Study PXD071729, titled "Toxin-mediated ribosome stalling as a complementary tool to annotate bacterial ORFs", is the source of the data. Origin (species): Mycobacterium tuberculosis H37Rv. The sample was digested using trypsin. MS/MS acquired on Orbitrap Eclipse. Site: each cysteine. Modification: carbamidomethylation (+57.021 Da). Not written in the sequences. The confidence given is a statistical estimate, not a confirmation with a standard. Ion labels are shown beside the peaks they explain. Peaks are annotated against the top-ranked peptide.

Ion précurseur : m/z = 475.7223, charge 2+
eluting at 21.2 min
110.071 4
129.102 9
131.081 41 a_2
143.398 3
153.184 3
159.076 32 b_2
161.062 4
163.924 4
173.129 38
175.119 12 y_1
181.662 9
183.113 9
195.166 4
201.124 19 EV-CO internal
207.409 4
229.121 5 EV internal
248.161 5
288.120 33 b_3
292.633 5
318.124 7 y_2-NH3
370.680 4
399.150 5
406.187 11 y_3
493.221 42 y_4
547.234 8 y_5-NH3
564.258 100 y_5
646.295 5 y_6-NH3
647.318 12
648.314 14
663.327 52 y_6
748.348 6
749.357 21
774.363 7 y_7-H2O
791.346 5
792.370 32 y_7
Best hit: SAEVASACR
Probability: 99%
Elemental formula: C36H63N13O15S
Calculated monoisotopic mass: 949.4287 Da
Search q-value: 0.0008
Neutral mass: 949.430 Da
Order not shown by the fragments: S1-A2, A7-C8